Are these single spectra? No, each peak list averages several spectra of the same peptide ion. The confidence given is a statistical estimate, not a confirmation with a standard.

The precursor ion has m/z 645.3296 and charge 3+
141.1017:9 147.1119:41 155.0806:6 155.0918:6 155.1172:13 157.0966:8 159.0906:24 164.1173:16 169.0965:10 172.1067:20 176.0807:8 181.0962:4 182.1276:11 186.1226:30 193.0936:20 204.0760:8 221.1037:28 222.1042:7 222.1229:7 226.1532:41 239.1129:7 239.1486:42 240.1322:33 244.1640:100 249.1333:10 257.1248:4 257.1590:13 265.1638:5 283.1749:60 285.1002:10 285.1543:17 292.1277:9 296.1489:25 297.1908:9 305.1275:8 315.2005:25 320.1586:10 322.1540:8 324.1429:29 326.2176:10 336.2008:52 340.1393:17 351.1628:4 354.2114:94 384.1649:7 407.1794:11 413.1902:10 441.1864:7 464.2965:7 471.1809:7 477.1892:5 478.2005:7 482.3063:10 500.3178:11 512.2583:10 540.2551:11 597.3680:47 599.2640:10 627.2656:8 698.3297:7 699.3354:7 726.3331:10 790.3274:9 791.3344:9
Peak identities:
y(1) +K: 147.1119
y(2) +P: 244.1640
y(3) +A: 315.2005
y(5) +GK: 500.3178
y(6) +P: 597.3680
b(2) +VG: 157.0966
b(3) +Y: 320.1586
b(6) +M(+15.99)HW: 790.3274
y(2)-H2O: 226.1532
y(3)-H2O: 297.1908
b(5)-CH4SO: 540.2551
b(6)-CH4SO: 726.3331
internal GKA: 257.1590
internal KPG: 283.1749
internal QKP: 354.2114
internal M(+15.99)HW: 471.1809
internal WYQ: 478.2005
W immonium: 159.0906
Rank 1: VGYM(+15.99)HWYQQKPGKAPK
Chance of being right: 0.60
Alternatives: VGYMHW(+15.99)YQQKPGKAPK [0.25]; VGYMH(+15.99)WYQQKPGKAPK [0.15]
Too few site-determining ions to place the modification firmly.

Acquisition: Frag. method: HCD.